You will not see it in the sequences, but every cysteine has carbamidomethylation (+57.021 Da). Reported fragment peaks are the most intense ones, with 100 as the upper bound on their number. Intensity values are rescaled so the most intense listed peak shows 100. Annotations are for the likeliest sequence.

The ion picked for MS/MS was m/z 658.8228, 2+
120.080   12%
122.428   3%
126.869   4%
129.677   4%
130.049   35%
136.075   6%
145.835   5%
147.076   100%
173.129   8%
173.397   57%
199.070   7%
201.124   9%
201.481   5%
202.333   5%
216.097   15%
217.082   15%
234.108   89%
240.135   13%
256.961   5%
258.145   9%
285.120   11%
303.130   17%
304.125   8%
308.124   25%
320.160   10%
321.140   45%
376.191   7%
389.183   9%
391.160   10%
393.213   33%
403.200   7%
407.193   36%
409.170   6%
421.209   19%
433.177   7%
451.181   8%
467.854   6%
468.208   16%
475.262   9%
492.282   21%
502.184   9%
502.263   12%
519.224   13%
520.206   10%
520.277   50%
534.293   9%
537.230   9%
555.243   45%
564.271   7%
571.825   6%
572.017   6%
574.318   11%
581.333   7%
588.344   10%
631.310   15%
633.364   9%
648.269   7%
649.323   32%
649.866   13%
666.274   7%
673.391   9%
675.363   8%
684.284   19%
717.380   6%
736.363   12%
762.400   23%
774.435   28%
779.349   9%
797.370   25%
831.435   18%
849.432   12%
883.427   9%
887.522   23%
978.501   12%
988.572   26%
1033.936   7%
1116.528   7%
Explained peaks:
y1: 147.08
y2: 234.11
y3: 321.14
y4: 468.21
y5: 555.24
y6: 684.28
y7: 797.37
y10: 1116.53
b2: 201.12
b3: 258.15
b4: 421.21
b5: 520.28
b6: 633.36
b7: 762.40
b8: 849.43
y1-NH3: 130.05
y2-H2O: 216.10
y2-NH3: 217.08
y3-H2O: 303.13
y4-NH3: 451.18
y5-H2O: 537.23
y6-H2O: 666.27
y7-H2O: 779.35
b3-H2O: 240.14
b4-H2O: 403.20
b5-H2O: 502.26
b8-H2O: 831.44
b9-H2O: 978.50
a2: 173.13
a4: 393.21
a5: 492.28
int SGY: 308.12
int GYV: 320.16
int SGYV: 407.19
int SFSS: 409.17
imm F: 120.08
imm Y: 136.08
Suggested sequence: LSGYVLESFSSQ (prob. 0.99)
Chemical formula: C59H89N13O21 | Monoisotopic mass: 1315.6296 Da | Mass error: +1.1 ppm | Matched intensity: 64% | Backbone bonds with an ion: 10 of 11 | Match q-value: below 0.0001 | Protein match: Bacterial extracellular solute-binding protein (FEAC_02050, A0A0D8FX36) | Observed mass: 1315.631 Da | Residues whose order the peaks leave open: L1-S2

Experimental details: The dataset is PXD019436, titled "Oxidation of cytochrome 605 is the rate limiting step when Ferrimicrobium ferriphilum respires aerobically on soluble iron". This one is from Ferrimicrobium acidiphilum DSM 19497. Cleavage enzyme: trypsin. Instrument and fragmentation method: Orbitrap Fusion, HCD.